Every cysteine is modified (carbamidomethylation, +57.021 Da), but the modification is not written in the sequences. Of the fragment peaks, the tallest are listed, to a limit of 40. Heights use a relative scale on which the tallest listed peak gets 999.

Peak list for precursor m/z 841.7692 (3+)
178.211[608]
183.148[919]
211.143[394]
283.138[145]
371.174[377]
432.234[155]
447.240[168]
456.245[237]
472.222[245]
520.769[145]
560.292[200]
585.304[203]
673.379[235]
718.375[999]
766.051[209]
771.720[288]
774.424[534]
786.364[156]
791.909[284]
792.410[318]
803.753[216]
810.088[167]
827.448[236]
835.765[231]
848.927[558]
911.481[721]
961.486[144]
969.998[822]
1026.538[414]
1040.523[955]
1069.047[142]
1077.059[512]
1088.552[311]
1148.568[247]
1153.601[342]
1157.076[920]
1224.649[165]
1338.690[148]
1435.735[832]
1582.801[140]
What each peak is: 432.234 -> y3; 560.292 -> y4; 673.379 -> y5; 774.424 -> y6; 911.481 -> y7; 456.245 -> y7(2+); 1040.523 -> y8; 520.769 -> y8(2+); 1153.601 -> y9; 1224.649 -> y10; 1338.690 -> y11; 1435.735 -> y12; 718.375 -> y12(2+); 1582.801 -> y13; 791.909 -> y13(2+); 848.927 -> y14(2+); 969.998 -> y15(2+); 1026.538 -> y16(2+); 1077.059 -> y17(2+); 1157.076 -> y18(2+); 771.720 -> y18(3+); 211.143 -> b2; 371.174 -> b3; 472.222 -> b4; 585.304 -> b5; 827.448 -> b6; 1088.552 -> b8; 447.240 -> y7-18(2+); 961.486 -> y15-17(2+); 1148.568 -> y18-17(2+); 183.148 -> a2; 835.765 -> precursor-18(3+); 283.138 -> int(PNA); 792.410 -> y13(2+) 13C
Candidate: PICTLK[+114.0429]NFPNAIEHTLQWAR
ID confidence: confident, 99%
Modified residues: a diglycine remnant of ubiquitin on K6; Chemical formula: C113H175N33O31S; Mass error: +0.2 ppm; Bonds covered: 16 of 19; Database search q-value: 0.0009; Protein: Ubiquitin-like modifier-activating enzyme 1 (UBA1, P22314); Residues: 630-649; Taxon: Homo sapiens; Measured neutral mass: 2522.286 Da; Order taken from the database: P1-I2, W18-R20

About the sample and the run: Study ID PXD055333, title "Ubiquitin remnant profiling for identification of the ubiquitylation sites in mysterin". The sample comes from Homo sapiens. Proteins were digested with trypsin. Fragmentation by HCD; spectra measured on Orbitrap Fusion Lumos.